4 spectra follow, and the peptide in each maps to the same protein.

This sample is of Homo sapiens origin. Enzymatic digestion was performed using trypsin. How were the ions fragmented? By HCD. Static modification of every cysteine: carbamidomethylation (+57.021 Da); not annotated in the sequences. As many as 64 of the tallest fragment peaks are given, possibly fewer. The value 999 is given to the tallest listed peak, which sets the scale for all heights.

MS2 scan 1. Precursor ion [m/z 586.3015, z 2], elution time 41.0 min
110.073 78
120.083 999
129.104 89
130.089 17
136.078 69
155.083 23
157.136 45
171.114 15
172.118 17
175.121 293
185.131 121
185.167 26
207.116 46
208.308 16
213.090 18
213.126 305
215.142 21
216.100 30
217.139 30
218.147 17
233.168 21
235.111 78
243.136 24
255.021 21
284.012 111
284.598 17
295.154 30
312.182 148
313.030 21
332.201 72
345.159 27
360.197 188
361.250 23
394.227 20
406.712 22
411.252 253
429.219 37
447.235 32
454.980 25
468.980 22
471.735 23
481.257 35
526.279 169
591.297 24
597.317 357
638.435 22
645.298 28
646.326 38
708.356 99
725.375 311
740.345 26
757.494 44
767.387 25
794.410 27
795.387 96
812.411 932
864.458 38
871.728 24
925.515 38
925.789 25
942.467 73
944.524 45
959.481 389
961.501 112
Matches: {"(+42.01)-GIFSQADVHR": 0.99}
Peak assignments: 120.08: Imm-F; 812.41: y7; 959.48: y8; 597.32: y5; 725.38: y6; 213.13: b2; 175.12: y1; 411.25: y3; 360.20: b3; 526.28: y4; 312.18: y2; 185.13: a2; 708.36: y6-NH3; 795.39: y7-NH3; 235.11: int FS; 110.07: Imm-H; 332.20: a3; 207.12: int FS-CO; 646.33: b6; 429.22: b4-H2O; 216.10: int SQ; 295.15: y2-NH3; 471.74: y8-NH3(2+); 406.71: y7(2+); 394.23: y3-NH3

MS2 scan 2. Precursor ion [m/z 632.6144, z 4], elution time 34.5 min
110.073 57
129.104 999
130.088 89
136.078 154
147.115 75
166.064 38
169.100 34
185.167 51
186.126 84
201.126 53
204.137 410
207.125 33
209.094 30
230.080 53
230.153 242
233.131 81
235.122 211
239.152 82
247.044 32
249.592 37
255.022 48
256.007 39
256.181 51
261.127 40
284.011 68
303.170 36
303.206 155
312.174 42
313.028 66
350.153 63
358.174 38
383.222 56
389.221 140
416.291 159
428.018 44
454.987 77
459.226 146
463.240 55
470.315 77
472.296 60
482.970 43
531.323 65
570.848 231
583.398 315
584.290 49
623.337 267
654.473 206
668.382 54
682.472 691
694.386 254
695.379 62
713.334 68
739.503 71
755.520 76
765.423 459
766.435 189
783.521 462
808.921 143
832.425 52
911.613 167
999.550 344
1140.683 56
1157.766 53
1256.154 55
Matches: {"VRITLVTKNDPYKPHPHDLVGK": 0.99}
Peak assignments: 129.10: y1-H2O; 682.47: b6; 783.52: b7; 765.42: y7; 204.14: y2; 999.55: y9; 583.40: b5; 623.34: int PYKPH; 694.39: y12(2+); 230.15: int TK; 570.85: b10(2+); 235.12: int PH; 654.47: a6; 911.61: b8; 416.29: y4; 303.21: y3; 136.08: Imm-Y; 459.23: int TKND; 808.92: y14(2+); 389.22: int PYK; 130.09: y1-NH3; 186.13: y2-H2O; 239.15: b2-NH3; 233.13: int PY-CO; 470.32: b4; 755.52: a7; 147.12: y1; 531.32: y5; 350.15: int PHD; 110.07: Imm-H; 383.22: y7(2+); 1140.68: b10; 668.38: y6; 230.08: int ND; 201.13: int VT; 256.18: b2; 261.13: int PY; 358.17: int KND; 207.13: int PH-CO

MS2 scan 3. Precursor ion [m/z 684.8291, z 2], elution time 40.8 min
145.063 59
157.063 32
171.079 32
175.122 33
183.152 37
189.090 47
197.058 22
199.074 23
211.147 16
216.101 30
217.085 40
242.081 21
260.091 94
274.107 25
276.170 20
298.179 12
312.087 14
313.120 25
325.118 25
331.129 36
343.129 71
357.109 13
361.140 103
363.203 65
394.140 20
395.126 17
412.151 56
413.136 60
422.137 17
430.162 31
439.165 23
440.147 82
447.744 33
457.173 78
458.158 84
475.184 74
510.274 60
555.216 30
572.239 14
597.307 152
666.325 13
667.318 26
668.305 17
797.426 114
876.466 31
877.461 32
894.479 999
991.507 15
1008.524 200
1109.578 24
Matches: {"SGN(+0.98)TNPLSSFSTR": 0.99}
Peak assignments: 894.48: y8; 1008.52: y9; 597.31: y5; 797.43: y7; 361.14: b4; 260.09: b3; 458.16: b5-NH3; 457.17: b5-H2O; 475.18: b5; 343.13: b4-H2O; 363.20: y3; 510.27: y4; 145.06: b2; 189.09: int ST; 217.09: int N(+0.98)T; 183.15: int PL-CO; 331.13: int N(+0.98)TN; 175.12: y1; 447.74: y8(2+); 877.46: y8-NH3; 171.08: int ST-H2O; 876.47: y8-H2O; 216.10: int TN; 555.22: b6-NH3; 667.32: b7-H2O; 274.11: int GN(+0.98)T; 313.12: int N(+0.98)TN-H2O; 1109.58: y10; 199.07: int N(+0.98)T-H2O; 242.08: b3-H2O; 276.17: y2; 211.15: int PL; 991.51: y9-NH3; 572.24: b6; 666.33: y6-H2O; 298.18: int PLS

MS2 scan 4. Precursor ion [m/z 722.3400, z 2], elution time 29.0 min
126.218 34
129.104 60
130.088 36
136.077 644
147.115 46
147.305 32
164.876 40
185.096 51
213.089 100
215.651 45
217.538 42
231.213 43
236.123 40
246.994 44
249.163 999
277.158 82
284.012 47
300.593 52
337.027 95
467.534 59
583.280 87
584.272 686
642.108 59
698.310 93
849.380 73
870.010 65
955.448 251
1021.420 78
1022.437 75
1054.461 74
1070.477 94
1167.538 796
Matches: {"YLPDEKDTYGN(+0.98)K": 0.99}
Peak assignments: 249.16: a2; 1167.54: y10; 584.27: y10(2+); 136.08: Imm-Y; 955.45: y8; 213.09: int PD; 1070.48: y9; 698.31: y6; 583.28: y5; 277.16: b2; 129.10: y1-H2O; 185.10: int PD-CO; 147.12: y1; 130.09: y1-NH3

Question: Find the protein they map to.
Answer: Proto-oncogene c-Rel (REL, Q04864).

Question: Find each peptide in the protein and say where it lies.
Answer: VRITLVTKNDPYKPHPHDLVGK (61-82), GIFSQADVHR (229-238), YLPDEKDTYGNK (279-290), SGNTNPLSSFSTR (422-434).

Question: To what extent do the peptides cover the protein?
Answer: Together they cover 57 out of 619 residues (9%).